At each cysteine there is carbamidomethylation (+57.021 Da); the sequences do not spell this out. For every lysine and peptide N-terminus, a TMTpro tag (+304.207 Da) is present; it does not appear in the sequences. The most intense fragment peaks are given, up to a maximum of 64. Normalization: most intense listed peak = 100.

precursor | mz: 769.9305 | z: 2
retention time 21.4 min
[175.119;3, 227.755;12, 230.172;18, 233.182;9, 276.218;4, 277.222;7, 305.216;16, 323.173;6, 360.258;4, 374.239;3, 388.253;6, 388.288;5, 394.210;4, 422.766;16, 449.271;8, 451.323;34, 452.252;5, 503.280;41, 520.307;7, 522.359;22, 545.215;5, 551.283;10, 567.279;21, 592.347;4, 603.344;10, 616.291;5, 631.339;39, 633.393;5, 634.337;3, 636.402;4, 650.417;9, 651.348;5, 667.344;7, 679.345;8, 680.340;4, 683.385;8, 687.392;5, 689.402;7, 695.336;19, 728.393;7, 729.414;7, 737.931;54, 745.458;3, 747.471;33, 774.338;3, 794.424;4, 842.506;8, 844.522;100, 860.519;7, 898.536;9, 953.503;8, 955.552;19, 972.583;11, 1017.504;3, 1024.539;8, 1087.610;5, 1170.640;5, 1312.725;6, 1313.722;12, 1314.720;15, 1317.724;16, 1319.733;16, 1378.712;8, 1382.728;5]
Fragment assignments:
305.216  cleaved tag
323.173  internal-QPP
374.239  y4++
394.210  internal-PPQA
422.766  y5++
451.323  y1
452.252  b1
503.280  b2-CH4SO
522.359  y2
567.279  b2
631.339  b3-CH4SO
633.393  y3-NH3
650.417  y3
667.344  a3
695.336  b3
728.393  b4-CH4SO
737.931  p-CH4SO++
747.471  y4
844.522  y5
953.503  b6-CH4SO
955.552  y6-NH3
972.583  y6
1017.504  b6
1024.539  b7-CH4SO
1087.610  y7
Peptide call: M(ox)DQPPQAK
Confidence: 99%
PTMs: oxidation on M1
Elemental formula: C54[13C]14H113N13[15N]4O20S
Precursor mass error: +2.9 ppm
Cleavages seen: 7 of 7
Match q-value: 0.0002
Measured neutral mass: 1537.846 Da
Order not shown by the fragments: none

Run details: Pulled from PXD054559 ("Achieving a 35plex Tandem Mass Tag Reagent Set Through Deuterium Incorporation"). The sample material stems from Homo sapiens. Recorded for this sample: material: cells. The proteins had been digested by trypsin. Dissociation method: HCD.